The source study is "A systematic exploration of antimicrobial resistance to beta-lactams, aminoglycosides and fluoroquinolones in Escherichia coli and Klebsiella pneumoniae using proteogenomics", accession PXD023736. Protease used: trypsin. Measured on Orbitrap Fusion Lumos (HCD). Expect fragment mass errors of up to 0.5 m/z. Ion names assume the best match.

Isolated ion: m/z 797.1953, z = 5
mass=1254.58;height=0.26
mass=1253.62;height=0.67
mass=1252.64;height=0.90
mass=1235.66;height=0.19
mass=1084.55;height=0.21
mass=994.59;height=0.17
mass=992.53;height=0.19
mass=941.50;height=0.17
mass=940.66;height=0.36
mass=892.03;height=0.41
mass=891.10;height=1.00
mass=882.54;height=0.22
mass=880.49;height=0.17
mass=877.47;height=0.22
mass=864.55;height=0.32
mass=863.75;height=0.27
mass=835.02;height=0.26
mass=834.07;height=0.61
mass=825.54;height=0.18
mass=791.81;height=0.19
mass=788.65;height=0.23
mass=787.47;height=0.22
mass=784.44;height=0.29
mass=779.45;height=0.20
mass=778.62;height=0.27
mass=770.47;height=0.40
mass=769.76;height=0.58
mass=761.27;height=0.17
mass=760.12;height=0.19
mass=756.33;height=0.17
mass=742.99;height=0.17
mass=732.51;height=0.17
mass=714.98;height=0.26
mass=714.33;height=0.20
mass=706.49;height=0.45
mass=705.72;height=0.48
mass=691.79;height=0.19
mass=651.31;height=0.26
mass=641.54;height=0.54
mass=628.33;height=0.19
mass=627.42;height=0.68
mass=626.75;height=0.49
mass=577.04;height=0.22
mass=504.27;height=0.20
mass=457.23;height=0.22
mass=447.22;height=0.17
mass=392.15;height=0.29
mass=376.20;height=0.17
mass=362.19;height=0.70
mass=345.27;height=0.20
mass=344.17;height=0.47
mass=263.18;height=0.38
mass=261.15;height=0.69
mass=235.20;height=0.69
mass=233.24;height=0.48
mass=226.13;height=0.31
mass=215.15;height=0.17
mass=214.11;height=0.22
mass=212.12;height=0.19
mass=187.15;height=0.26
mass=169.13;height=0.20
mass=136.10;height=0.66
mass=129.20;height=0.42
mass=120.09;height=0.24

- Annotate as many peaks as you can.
  261.15 -> y(2), 376.20 -> y(3), 504.27 -> y(4), 651.31 -> y(5), 779.45 -> y(6), 880.49 -> y(7), 1084.55 -> y(9), 1252.64 -> y(11), 263.18 -> b(2), 392.15 -> b(3), 784.44 -> b(6), 994.59 -> b(8), 577.04 -> b(10)^2, 641.54 -> b(11)^2, 705.72 -> b(12)^2, 769.76 -> b(13)^2, 834.07 -> b(14)^2, 891.10 -> b(15)^2, 940.66 -> b(16)^2, 129.20 -> y(1)-18, 235.20 -> a(2), 120.09 -> imm. F, 136.10 -> imm. Y, 1253.62 -> y(11) M+1

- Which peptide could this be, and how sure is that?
  YVEVHRPLSAEEQQNVQTM[Oxidation]PYTLPAGFTQFKDNK
Conf.: almost certain

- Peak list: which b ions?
  b2, b3, b6, b8, b10, b11, b12, b13, b14, b15 and b16.

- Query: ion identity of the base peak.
  At m/z 891.10 the ion is b(15)^2, which denotes the first 15 residues (YVEVHRPLSAEEQQN), charge 2+.